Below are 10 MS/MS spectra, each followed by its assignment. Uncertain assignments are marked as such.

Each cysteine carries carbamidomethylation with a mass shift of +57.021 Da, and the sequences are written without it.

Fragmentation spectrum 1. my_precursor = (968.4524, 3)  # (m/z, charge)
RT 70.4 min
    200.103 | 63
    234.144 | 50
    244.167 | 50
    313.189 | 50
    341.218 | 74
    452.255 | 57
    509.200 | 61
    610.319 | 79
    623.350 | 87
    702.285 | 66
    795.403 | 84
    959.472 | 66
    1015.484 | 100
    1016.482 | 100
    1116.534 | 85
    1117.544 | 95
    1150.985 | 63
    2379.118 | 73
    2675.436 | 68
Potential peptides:
1. QAIDSDNNQTGQM(ox)LAALTGYGQGTFASK (90%)
Monoisotopic mass: 2902.3403 Da; Matched intensity: 61%; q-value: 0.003
Interpreted peaks: y2 +SK = 234.14, y4 +FA = 452.26, y6 +GT = 610.32, y8 +GQ = 795.40, y10 +GY = 1015.48, y11 +T = 1116.53, y19 2+ = 959.47, b2 +QA = 200.10, b3 +I = 313.19, y10 isotope = 1016.48, y11 isotope = 1117.54

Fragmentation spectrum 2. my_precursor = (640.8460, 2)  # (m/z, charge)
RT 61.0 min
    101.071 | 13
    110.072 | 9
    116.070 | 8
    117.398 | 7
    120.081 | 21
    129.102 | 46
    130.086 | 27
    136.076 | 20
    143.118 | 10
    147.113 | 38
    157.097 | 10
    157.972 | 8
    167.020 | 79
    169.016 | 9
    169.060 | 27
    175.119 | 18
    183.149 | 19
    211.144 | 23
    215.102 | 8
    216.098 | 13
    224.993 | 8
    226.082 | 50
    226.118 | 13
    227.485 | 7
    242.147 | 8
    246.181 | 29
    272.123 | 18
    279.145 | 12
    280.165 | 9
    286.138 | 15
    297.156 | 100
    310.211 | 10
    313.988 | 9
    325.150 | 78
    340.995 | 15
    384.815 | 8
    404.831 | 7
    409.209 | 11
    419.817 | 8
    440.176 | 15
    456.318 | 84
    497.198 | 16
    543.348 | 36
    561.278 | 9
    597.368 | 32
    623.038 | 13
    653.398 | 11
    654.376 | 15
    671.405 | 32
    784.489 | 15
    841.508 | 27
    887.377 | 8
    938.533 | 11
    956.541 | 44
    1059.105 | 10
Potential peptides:
1. AN(-nh3)GVDGLQSPIVK (75%)
Interpreted peaks: y1 +K = 147.11, y2 +V = 246.18, y4 +PI = 456.32, y5 +S = 543.35, y6 +Q = 671.41, y7 +L = 784.49, y8 +G = 841.51, y9 +D = 956.54, b2 +AN(-nh3) = 169.06, b3 +G = 226.08, b4 +V = 325.15, b5 +D = 440.18, b6 +G = 497.20, y1-H2O = 129.10, y1-NH3 = 130.09, y6-H2O = 653.40, y6-NH3 = 654.38, y9-H2O = 938.53, a4 = 297.16, int GV = 157.10, int PI-CO = 183.15, int PI = 211.14, int VD = 215.10, int QS = 216.10, int LQ = 242.15, int GVD = 272.12, int DGL = 286.14, int PIV = 310.21, imm. Q = 101.07

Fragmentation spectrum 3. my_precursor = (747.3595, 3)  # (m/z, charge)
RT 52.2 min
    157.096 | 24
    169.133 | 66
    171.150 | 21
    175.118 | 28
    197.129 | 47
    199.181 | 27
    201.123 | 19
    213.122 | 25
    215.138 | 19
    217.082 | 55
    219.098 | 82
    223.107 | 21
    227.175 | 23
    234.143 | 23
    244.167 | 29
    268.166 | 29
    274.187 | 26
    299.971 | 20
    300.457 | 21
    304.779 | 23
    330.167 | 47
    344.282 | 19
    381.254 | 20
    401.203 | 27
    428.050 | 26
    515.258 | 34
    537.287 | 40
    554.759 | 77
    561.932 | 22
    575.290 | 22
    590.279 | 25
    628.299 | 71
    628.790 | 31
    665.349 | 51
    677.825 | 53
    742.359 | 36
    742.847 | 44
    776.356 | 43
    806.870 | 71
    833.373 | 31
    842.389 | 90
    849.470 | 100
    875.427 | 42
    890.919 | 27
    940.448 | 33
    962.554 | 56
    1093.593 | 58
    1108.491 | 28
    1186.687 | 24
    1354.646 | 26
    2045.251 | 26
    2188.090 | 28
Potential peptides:
1. GRN(deam)HVAGGTEQFVEEAPVAAAE (70%)
2. GRNHVAGGTEQ(deam)FVEEAPVAAAE (10%)
The fragments leave the site open.
Interpreted peaks, taking the likeliest candidate: y2 +AE = 219.10, b11 2+ = 554.76, b12 2+ +F = 628.30, b13 +V = 1354.65, b13 2+ = 677.83, b15 2+ +EE = 806.87, b16 2+ +A = 842.39, b17 2+ +P = 890.92, b18 2+ +V = 940.45, int APV = 268.17

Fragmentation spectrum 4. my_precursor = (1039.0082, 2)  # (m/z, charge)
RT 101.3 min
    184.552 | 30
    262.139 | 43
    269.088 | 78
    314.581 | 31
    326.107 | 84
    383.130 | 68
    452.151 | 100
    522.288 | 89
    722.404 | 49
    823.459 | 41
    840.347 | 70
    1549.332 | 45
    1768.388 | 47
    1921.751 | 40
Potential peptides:
1. N(-nh3)NGGGSLQEATELTSLFIDK (20%)
2. NN(-nh3)GGGSLQEATELTSLFIDK (20%)
The fragments leave the site open.
Interpreted peaks, taking the likeliest candidate: y2 +DK = 262.14, y4 +FI = 522.29, y6 +SL = 722.40, y7 +T = 823.46, b3 +N(-nh3)NG = 269.09, b4 +G = 326.11, b5 +G = 383.13, b9 = 840.35, b6-H2O = 452.15

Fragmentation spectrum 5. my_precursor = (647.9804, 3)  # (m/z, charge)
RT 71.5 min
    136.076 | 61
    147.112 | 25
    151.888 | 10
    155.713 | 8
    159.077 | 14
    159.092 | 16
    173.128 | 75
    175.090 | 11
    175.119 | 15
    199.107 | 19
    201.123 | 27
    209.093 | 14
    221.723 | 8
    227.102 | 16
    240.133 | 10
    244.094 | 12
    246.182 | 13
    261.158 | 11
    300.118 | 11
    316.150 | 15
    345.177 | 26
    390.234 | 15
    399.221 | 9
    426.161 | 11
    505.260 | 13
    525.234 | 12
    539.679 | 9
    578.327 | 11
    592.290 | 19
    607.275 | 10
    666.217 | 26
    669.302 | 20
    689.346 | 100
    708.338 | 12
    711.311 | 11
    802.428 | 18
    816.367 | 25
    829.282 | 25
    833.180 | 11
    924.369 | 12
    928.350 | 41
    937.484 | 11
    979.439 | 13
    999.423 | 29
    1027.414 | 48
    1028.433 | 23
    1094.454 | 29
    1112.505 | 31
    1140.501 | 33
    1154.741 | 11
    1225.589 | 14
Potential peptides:
1. MANPDDYVVLIPSDGSVK and a sodium ion in place of a proton (+21.982 Da), position not fixed by the fragments (90%)
Interpreted peaks: y1 +K = 147.11, y2 +V = 246.18, y4 +GS = 390.23, y5 +D = 505.26, y6 +S = 592.29, y7 +P = 689.35, y7 2+ = 345.18, y8 +I = 802.43, b6 = 666.22, b7 +Y = 829.28, b8 +V = 928.35, b9 +V = 1027.41, b10 +L = 1140.50, a2 = 175.09, a9 = 999.42, a10 = 1112.51, int PSD = 300.12, imm. Y = 136.08

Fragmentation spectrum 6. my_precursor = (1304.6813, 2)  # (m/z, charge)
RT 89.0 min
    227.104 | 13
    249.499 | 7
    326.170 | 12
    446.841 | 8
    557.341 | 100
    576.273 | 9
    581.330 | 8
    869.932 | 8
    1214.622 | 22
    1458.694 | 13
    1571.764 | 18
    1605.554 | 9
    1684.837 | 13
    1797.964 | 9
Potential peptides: unknown

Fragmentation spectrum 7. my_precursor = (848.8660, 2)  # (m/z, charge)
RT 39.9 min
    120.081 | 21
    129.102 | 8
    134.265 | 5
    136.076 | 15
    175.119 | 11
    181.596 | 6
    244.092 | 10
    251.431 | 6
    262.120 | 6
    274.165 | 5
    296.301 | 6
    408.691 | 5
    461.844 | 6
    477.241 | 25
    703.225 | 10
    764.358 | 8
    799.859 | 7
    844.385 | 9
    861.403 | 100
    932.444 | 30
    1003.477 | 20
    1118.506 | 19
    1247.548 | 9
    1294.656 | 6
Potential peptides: no reliable match

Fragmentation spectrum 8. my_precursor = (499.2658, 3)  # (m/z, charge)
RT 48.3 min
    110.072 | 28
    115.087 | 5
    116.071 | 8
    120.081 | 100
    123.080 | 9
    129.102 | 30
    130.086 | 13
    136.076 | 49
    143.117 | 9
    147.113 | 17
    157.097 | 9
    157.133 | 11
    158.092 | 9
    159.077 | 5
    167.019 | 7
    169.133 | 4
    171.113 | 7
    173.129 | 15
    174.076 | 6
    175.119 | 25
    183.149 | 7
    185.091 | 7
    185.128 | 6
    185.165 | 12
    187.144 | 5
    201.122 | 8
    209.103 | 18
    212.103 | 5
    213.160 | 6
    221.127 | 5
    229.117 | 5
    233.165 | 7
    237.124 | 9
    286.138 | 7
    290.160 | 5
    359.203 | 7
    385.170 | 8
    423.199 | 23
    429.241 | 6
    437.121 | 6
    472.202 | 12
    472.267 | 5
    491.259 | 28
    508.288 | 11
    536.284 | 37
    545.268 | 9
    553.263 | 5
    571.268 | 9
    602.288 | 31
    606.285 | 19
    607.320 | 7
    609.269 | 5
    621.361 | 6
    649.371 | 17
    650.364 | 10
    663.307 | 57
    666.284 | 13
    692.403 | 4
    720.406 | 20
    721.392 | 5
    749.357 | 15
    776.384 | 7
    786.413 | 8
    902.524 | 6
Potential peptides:
1. HAVDLIAIGN(deam)GTASR (99%)
Monoisotopic mass: 1494.7791 Da; Matched intensity: 37%; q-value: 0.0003
Interpreted peaks: y1 +R = 175.12, y5 = 491.26, y6 +N(deam) = 606.29, y7 +G = 663.31, y8 +I = 776.38, b2 +HA = 209.10, b4 +VD = 423.20, b4 2+ = 212.10, b5 +L = 536.28, b6 +I = 649.37, b7 +A = 720.41, y1-NH3 = 158.09, y5-H2O 2+ = 237.12, b3-H2O = 290.16, a5 = 508.29, int AVD = 286.14, imm. H = 110.07

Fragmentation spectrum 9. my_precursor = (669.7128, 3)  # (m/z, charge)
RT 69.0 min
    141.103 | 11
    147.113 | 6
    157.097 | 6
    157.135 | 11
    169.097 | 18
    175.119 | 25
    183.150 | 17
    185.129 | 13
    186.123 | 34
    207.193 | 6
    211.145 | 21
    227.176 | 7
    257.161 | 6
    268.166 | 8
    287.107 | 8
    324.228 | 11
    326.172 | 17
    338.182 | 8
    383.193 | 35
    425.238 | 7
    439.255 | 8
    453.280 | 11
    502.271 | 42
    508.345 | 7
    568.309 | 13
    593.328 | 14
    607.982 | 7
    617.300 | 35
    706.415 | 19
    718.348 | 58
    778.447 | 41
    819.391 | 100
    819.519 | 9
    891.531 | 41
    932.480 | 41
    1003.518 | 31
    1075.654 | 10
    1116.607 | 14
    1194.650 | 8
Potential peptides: unassigned

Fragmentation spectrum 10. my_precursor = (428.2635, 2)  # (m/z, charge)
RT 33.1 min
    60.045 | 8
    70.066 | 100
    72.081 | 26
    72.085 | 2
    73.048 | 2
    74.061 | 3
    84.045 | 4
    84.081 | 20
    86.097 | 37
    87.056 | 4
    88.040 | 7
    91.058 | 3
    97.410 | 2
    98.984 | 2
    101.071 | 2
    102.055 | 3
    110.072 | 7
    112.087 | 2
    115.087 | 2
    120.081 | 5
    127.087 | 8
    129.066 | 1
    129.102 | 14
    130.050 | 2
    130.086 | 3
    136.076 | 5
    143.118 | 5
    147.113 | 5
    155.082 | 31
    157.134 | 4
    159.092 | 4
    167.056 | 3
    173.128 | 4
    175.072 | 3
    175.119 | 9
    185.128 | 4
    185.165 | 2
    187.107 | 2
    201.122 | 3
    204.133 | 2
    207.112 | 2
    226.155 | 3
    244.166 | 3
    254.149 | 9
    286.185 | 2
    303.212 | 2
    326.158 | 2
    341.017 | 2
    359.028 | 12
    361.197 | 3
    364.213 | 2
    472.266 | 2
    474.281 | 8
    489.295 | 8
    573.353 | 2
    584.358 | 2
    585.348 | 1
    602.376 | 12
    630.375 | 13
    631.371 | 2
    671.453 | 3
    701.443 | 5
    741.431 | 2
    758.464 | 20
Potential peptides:
1. PGVIWRK (99%)
Monoisotopic mass: 854.5127 Da; Matched intensity: 67%; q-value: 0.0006; Cleavage: one end was not made by the enzyme
Interpreted peaks: y1 +K = 147.11, y2 +R = 303.21, y3 +W = 489.30, y4 +I = 602.38, y5 +V = 701.44, y6 +G = 758.46, b2 +PG = 155.08, b3 +V = 254.15, y1-H2O = 129.10, y1-NH3 = 130.09, y2-NH3 = 286.19, y3-NH3 = 472.27, y4-NH3 = 585.35, y6-NH3 = 741.43, a2 = 127.09, a3 = 226.16, imm. P = 70.07, imm. V = 72.08, imm. K-NH3 = 84.08, imm. L/I = 86.10, imm. R-NH3 = 112.09, imm. W = 159.09

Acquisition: The protease here was trypsin. MS instrument: Q Exactive | fragmentation: HCD.